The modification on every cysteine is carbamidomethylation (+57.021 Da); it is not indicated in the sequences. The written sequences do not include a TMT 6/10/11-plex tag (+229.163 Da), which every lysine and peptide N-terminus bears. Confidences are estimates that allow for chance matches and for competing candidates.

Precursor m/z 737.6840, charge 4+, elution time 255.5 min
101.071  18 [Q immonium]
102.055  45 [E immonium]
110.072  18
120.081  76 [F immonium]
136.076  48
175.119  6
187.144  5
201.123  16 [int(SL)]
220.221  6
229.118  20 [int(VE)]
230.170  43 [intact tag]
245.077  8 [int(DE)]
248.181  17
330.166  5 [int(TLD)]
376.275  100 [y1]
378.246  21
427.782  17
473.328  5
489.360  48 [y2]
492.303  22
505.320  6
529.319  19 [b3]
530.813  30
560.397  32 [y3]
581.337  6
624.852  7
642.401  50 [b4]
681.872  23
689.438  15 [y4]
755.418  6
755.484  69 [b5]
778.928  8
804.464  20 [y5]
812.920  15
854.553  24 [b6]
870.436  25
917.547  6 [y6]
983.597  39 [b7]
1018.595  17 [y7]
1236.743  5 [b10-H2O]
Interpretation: AVELLVELASLQTSFVTLDEAIK (prob. 99%)
Chemical formula: C129[13C]8H229N27[15N]2O41; Cleavages seen: 12 of 22; Taxon: Mus musculus; Measured neutral mass: 2946.707 Da

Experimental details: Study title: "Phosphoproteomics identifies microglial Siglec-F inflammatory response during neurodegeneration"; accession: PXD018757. The analysed material came from Mus musculus. Sample conditions: method: TMT labelled, phosphopeptide enrichment, LC-MS/MS. The digestion used trypsin. The peptide ions were fragmented by HCD.